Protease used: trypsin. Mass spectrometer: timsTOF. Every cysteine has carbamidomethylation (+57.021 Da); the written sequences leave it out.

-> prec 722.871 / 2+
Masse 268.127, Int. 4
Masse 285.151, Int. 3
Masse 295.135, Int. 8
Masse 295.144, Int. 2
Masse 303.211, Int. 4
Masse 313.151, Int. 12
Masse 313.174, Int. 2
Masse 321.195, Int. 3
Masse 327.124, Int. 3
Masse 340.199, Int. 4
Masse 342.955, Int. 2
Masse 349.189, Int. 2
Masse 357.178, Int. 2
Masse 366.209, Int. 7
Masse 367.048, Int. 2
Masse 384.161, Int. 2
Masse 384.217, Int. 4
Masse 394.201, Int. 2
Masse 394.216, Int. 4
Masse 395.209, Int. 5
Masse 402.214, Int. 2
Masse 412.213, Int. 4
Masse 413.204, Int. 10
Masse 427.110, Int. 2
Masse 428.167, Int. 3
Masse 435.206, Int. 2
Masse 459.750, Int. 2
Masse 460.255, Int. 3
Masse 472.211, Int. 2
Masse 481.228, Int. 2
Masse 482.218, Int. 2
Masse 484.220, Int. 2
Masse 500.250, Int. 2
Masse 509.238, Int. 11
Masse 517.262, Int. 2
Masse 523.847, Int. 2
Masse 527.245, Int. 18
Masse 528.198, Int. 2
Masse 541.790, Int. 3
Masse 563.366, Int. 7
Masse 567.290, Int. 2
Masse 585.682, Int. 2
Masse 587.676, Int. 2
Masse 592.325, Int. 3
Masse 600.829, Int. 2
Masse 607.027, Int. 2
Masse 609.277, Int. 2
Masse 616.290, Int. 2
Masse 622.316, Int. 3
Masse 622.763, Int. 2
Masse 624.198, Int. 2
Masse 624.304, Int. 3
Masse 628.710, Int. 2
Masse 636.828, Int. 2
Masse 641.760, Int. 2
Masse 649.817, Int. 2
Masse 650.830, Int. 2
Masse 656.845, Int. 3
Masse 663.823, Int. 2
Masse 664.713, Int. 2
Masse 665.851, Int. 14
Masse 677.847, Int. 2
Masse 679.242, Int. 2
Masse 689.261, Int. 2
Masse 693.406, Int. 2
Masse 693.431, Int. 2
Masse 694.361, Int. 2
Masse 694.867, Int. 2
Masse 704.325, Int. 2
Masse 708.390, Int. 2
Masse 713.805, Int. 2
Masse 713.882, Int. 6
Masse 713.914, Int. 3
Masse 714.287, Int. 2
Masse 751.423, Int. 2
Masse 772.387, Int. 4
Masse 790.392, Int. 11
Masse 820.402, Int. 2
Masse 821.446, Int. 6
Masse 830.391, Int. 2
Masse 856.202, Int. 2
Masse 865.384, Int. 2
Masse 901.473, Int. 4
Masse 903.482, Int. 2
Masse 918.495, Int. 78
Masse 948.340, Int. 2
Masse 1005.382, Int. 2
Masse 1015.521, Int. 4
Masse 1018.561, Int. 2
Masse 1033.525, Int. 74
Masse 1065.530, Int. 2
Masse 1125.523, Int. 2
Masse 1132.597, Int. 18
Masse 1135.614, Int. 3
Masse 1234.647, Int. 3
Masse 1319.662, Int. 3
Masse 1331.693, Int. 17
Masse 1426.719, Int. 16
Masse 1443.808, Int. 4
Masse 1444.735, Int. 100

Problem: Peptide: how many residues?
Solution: The peptide has 13 residues.

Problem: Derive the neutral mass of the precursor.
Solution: Taking the proton mass 1.00728 off the m/z and then multiplying by 2 gives 1443.727 Da.

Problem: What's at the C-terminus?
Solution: Residue: lysine (K).

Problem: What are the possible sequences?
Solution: GGPTVDPEELFRK
Estimated probability: 99%

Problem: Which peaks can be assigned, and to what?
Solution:
  295.144 b4-H2O
  303.211 y2
  313.151 b4
  394.216 b5-H2O
  402.214 y6-H2O++
  412.213 b5
  413.204 internal-PTVD
  459.750 y7++
  509.238 b6-H2O
  517.262 y8++
  527.245 b6
  563.366 y4
  616.290 internal-PEELF
  624.304 b7
  649.817 b12++
  656.845 y11-H2O++
  665.851 y11++
  694.361 y12++
  694.867 y12++ M+1
  713.882 precursor-H2O++
  821.446 y6
  901.473 y7-NH3
  918.495 y7
  1015.521 y8-H2O
  1033.525 y8
  1132.597 y9
  1444.735 precursor

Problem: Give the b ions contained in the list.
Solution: b4, b5, b6, b7 and b12.

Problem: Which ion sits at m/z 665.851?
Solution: The ion at m/z 665.851 is y11++, corresponding to the last 11 residues (PTVDPEELFRK), charge 2+.